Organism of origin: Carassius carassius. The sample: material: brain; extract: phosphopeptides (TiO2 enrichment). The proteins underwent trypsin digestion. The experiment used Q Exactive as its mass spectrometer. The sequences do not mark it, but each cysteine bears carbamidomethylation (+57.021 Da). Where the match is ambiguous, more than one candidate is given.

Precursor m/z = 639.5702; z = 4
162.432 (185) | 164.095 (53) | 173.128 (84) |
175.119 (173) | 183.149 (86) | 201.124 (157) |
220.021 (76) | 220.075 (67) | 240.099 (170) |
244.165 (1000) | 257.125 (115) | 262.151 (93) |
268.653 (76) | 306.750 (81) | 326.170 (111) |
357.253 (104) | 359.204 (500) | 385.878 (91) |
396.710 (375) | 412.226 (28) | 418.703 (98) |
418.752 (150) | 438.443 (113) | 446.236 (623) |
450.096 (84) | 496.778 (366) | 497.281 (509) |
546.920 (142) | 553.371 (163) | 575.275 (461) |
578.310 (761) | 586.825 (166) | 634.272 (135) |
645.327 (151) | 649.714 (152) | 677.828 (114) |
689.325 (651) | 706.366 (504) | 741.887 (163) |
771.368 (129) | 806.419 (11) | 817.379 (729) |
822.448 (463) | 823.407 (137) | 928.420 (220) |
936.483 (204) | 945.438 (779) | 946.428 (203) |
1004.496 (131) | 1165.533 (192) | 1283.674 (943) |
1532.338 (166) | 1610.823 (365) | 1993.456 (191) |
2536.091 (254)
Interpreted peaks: 175.12 y1 +R, 262.15 y2 +S, 359.20 y3 +P, 446.24 y4 +S, 575.28 y5 +E, 689.33 y6 +N, 817.38 y7 +Q, 945.44 y8 +Q, 497.28 b4, 822.45 b7 +PLD, 496.78 b9²⁺ +IG, 578.31 b10²⁺ +Y, 385.88 b10³⁺, 1283.67 b11 +Q, 706.37 b12²⁺ +Q, 741.89 b13²⁺ +A, 1610.82 b14 +Q, 928.42 y8-NH3, 257.13 internal QQ, 326.17 internal DPL
Rank 1: RKPDPLDIGYQQAQQQNESPSR [0.99]
Calculated mass: 2554.2524 Da | Matched intensity: 60% | Cleavages seen: 15 of 21 | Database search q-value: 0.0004 | Source protein: LOW QUALITY PROTEIN: protein bassoon-like (LOC113072961, A0A6P6N006) | Protein positions: 2499-2520 | Order not fixed by the main ion series: R1-D4, P5-D7, I8-G9